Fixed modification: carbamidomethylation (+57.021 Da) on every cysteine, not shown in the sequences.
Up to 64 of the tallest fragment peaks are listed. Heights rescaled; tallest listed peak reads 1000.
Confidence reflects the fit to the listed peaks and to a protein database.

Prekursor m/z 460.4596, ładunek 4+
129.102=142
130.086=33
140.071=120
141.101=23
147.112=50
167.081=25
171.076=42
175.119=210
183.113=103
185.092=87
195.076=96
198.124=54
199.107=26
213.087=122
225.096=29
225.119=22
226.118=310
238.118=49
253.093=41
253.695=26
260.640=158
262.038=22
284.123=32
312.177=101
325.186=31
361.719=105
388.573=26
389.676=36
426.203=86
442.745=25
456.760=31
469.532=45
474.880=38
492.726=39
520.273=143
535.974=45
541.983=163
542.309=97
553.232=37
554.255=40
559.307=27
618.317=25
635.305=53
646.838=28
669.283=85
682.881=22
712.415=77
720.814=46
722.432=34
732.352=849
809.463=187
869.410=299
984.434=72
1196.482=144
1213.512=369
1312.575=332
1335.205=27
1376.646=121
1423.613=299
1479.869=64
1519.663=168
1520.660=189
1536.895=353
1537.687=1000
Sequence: ETAPQVNDDHPDAHHR
Estimated confidence: secure
Molecular formula: C75H111N27O28
Theoretical neutral mass: 1837.8092 Da
Mass error: +0.1 ppm
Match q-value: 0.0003
Taxon: Nematostella vectensis
Observed mass: 1837.809 Da
Stretches of unproven order: E1-A3, N7-D8
Matched peaks: 175.12 -> y1, 312.18 -> y2, 225.12 -> y3 2+, 520.27 -> y4, 260.64 -> y4 2+, 635.31 -> y5, 732.35 -> y6, 869.41 -> y7, 984.43 -> y8, 492.73 -> y8 2+, 1213.51 -> y10, 1312.58 -> y11, 720.81 -> y12 2+, 1537.69 -> y13, 426.20 -> y7-H2O 2+, 1196.48 -> y10-NH3, 1423.61 -> y12-NH3, 1519.66 -> y13-H2O, 1520.66 -> y13-NH3, 213.09 -> b2-H2O, 284.12 -> b3-H2O, 198.12 -> PQ-CO internal, 225.10 -> DH-CO internal, 226.12 -> PQ internal, 253.09 -> DH internal, 325.19 -> PQV internal, 554.26 -> PQVND internal, 669.28 -> PQVNDD internal

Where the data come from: The sample analysed here came from Nematostella vectensis. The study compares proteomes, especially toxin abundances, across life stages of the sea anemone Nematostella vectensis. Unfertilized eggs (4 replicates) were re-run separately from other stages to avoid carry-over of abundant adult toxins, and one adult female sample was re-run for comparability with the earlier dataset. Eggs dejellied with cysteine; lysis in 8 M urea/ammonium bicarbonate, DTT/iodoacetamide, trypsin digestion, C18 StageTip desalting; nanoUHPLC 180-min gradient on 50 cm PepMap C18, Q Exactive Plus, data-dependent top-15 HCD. The digest was prepared with trypsin. Multiply charged fragments may be listed at their singly charged m/z, since the data were charge-deconvoluted.